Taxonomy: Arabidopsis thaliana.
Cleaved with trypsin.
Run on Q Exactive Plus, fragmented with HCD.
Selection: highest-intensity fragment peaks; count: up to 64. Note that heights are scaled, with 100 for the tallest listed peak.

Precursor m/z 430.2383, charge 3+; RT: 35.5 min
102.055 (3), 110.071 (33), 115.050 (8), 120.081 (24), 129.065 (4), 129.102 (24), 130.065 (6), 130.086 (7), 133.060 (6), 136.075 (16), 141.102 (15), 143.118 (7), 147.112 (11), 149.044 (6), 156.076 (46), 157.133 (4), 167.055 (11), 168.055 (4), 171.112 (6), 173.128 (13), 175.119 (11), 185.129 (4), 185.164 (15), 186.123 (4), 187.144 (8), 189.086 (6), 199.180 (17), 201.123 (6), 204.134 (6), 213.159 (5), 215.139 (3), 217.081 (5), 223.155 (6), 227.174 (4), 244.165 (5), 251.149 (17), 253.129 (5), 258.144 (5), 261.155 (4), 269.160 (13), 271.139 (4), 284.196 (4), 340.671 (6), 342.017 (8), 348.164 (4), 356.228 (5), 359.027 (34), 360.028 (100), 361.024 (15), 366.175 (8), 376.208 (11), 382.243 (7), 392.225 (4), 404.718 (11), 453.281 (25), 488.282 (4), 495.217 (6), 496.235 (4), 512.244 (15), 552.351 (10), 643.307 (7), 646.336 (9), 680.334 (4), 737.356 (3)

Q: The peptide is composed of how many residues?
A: 10 amino acid residues.

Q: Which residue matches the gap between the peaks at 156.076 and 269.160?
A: That is a gap of 113.084, so it matches leucine or isoleucine (L/I) (residue mass 113.084).

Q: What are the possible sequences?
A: {"HLDEK[GG]VALLH": "99%"}

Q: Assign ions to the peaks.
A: imm(E) = 102.055; imm(H) = 110.071; y1+ = 156.076; a2+ = 223.155; b2+ = 251.149; y2+ = 269.160; int. VAL = 284.196; b3-H2O+ = 348.164; b3+ = 366.175; y3+ = 382.243; y4+ = 453.281; b4+ = 495.217; y5+ = 552.351; b5+ = 737.356